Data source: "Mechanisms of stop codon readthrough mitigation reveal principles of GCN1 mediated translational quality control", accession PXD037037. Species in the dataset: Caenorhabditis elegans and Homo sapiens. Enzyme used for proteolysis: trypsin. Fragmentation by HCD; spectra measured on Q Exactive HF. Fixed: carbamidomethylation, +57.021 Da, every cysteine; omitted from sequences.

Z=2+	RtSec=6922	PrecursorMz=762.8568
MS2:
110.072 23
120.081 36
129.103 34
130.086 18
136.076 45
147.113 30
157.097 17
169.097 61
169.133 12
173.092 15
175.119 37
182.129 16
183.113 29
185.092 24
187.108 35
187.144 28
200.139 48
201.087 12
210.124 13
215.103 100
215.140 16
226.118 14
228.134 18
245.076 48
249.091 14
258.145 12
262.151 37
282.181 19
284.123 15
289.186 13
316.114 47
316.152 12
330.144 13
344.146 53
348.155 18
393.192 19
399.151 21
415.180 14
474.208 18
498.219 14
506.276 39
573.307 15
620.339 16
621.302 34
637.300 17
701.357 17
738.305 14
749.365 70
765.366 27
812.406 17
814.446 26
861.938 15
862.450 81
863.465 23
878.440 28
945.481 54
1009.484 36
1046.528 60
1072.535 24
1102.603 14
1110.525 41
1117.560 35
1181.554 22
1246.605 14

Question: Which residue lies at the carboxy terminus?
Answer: Residue: arginine (R).

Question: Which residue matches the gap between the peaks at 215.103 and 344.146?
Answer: Observed difference: 129.043. Matching residue: glutamate (E). Residue mass: 129.043.

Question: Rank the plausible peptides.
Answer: VDEATM(+15.99)LQDLMSR
Confidence in the match: secure, 99%

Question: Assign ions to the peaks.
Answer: 175.119 -> y1+, 187.108 -> a2+, 215.103 -> b2+, 262.151 -> y2+, 316.114 -> internal-DEA, 316.152 -> a3+, 344.146 -> b3+, 393.192 -> y3+, 415.180 -> b4+, 498.219 -> b5-H2O+, 506.276 -> y4+, 621.302 -> y5+, 749.365 -> y6+, 862.450 -> y7+, 945.481 -> y8-CH4SO+, 1009.484 -> y8+, 1046.528 -> y9-CH4SO+, 1110.525 -> y9+, 1117.560 -> y10-CH4SO+, 1181.554 -> y10+, 1246.605 -> y11-CH4SO+

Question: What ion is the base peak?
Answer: For m/z 215.103, the assignment is b2+: the first 2 residues (VD), charge 1+.

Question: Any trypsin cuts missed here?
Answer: Zero.

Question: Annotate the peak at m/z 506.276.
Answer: m/z 506.276 is labelled y4+, which refers to the last 4 residues (LMSR), charge 1+.